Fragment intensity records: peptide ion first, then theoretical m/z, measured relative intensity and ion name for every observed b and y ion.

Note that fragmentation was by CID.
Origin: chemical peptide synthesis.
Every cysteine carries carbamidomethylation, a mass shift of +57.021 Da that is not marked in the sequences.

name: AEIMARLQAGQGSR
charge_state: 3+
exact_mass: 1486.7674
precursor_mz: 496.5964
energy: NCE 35
masses: [160.090,175.119,201.087,224.119,252.630,262.151,288.148,314.171,319.172,336.679,352.178,393.221,408.720,445.212,447.231,457.250,486.770,504.252,516.249,521.279,522.289,575.290,585.308,587.809,613.819,644.351,657.335,672.350,703.348,708.872,785.434,816.432,913.492,984.530,1041.551]
heights: [1,5,127,1,2,4,8,65,16,11,5,13,10,46,12,68,71,41,11,14,220,54,12,303,14,1000,7,14,7,7,5,5,3,1,1]
assignment: ["y3++","y1","b2","y4++","y5++","y2","y6++","b3","y3","b6++","y7++","b7++","y8++","b4","y4","b8++","y9++","y5","b5","b10++","y10++","y6","b11++","y11++","b12++","y12++","b13++","b6","y7","y13++","b7","y8","b8","b9","b10"]

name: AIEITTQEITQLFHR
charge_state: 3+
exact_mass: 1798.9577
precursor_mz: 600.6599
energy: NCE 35
masses: [175.119,185.128,230.127,312.178,314.171,350.698,401.222,427.255,457.764,459.246,522.285,528.303,572.330,586.315,629.350,636.838,687.362,700.389,743.904,757.409,801.437,808.426,813.430,886.452,914.521,999.536,1043.563,1373.717]
heights: [74,27,6,24,30,6,704,51,1000,39,57,84,855,105,581,51,141,27,126,28,30,798,12,5,233,8,8,1]
assignment: ["y1","b2","y3++","y2","b3","y5++","y6++","b4","y7++","y3","y8++","b5","y4","y9++","b6","y10++","y11++","y5","y12++","b7","y6","y13++","b14++","b8","y7","b9","y8","y11"]

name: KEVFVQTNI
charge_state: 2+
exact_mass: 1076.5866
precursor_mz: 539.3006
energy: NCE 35
masses: [246.145,258.145,302.179,347.193,357.213,366.208,416.732,473.753,475.251,504.282,574.320,603.350,721.388,731.409,820.456,832.456,946.499,949.499]
heights: [88,25,7,241,251,10,15,473,886,286,177,1000,214,418,46,192,129,6]
assignment: ["y2","b2","b5++","y3","b3","b6++","b7++","b8++","y4","b4","y5","b5","y6","b6","y7","b7","b8","y8"]

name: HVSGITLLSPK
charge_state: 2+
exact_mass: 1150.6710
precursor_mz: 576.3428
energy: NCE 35
masses: [237.135,244.166,279.186,298.164,324.167,331.198,381.188,386.252,411.248,444.282,454.764,458.279,494.272,503.290,507.813,557.366,595.320,658.413,708.404,771.497,821.488,828.519,908.520,915.551,1005.573,1014.619]
heights: [286,56,1,4,14,47,8,1,5,61,89,4,29,4,4,77,11,43,29,15,54,97,151,1000,7,140]
assignment: ["b2","y2","y5++","b6++","b3","y3","b4","y7++","b8++","y4","b9++","y9++","b5","b10++","y10++","y5","b6","y6","b7","y7","b8","y8","b9","y9","b10","y10"]

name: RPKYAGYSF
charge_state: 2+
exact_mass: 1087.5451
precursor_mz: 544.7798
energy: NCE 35
masses: [166.086,253.118,254.161,273.163,337.193,382.256,416.182,418.203,418.724,462.240,466.729,473.203,545.319,616.357,673.378,707.304,835.398,836.441,923.473,932.451]
heights: [129,505,571,6,10,159,42,22,172,500,3,18,4,232,214,50,315,1000,110,88]
assignment: ["y1","y2","b2","b4++","b6++","b3","y3","y7++","b7++","b8++","y8++","y4","b4","b5","b6","y6","y7","b7","b8","y8"]

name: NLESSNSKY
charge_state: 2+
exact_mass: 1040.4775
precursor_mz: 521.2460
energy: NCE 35
masses: [182.081,228.134,256.129,310.176,343.161,357.177,397.208,407.682,430.709,444.209,464.225,511.251,531.241,598.283,645.284,685.315,732.316,814.358,860.411,927.442]
heights: [126,440,1,38,2,228,52,13,95,52,61,50,8,103,19,552,46,1000,233,9]
assignment: ["y1","b2","y4++","y2","y6++","b3","y3","y7++","b8++","b4","y8++","y4","b5","y5","b6","y6","b7","y7","b8","y8"]

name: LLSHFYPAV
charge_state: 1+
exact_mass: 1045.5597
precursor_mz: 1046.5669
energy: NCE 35
masses: [314.207,449.239,451.266,596.308,598.335,733.367,761.398,820.399,858.451,929.488,933.483]
heights: [1,21,29,11,216,241,1000,56,27,128,4]
assignment: ["b3","y4","b4","y5","b5","y6","b6","y7","b7","b8","y8"]

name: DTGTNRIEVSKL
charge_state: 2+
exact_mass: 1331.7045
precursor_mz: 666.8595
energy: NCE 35
masses: [217.082,260.197,274.103,323.151,347.229,375.151,444.215,446.297,479.788,489.194,493.749,530.311,537.265,558.822,575.340,601.312,609.346,645.295,688.424,758.379,844.525,887.422,958.568,986.490,1059.616,1073.522,1116.637,1201.617,1217.685]
heights: [21,79,2,1,137,7,17,97,21,7,21,17,30,72,54,146,1000,85,25,127,13,448,96,852,9,603,24,25,1]
assignment: ["b2","y2","b3","b6++","y3","b4","b8++","y4","y8++","b5","b9++","y9++","b10++","y10++","y5","b11++","y11++","b6","y6","b7","y7","b8","y8","b9","y9","b10","y10","b11","y11"]

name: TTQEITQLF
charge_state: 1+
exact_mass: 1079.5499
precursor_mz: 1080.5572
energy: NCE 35
masses: [331.161,407.229,460.204,508.277,573.288,621.361,674.336,750.403,802.394,878.462,915.478,979.509]
heights: [5,7,33,22,126,33,65,21,244,32,1000,1]
assignment: ["b3","y3","b4","y4","b5","y5","b6","y6","b7","y7","b8","y8"]

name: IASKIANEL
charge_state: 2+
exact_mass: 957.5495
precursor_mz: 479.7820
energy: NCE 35
masses: [185.128,257.173,261.145,272.160,292.692,344.205,375.187,387.721,400.255,414.235,423.240,446.225,513.340,559.309,584.377,687.404,698.420,774.436,827.462,845.473]
heights: [302,2,70,30,4,6,259,23,98,475,288,49,76,68,347,52,133,1000,233,143]
assignment: ["b2","b5++","y2","b3","b6++","y6++","y3","y7++","b4","b8++","y8++","y4","b5","y5","b6","y6","b7","y7","b8","y8"]

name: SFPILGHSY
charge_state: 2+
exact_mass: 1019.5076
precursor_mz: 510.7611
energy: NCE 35
masses: [182.081,235.108,269.113,332.160,345.184,376.708,393.711,406.172,420.224,445.245,463.194,467.245,558.329,576.278,615.350,689.362,752.409,786.414,839.441,933.483]
heights: [13,79,7,6,2,1,1000,8,15,17,49,8,37,34,4,13,7,269,9,1]
assignment: ["y1","b2","y2","b3","y6++","b7++","y7++","y3","b8++","b4","y4","y8++","b5","y5","b6","y6","b7","y7","b8","y8"]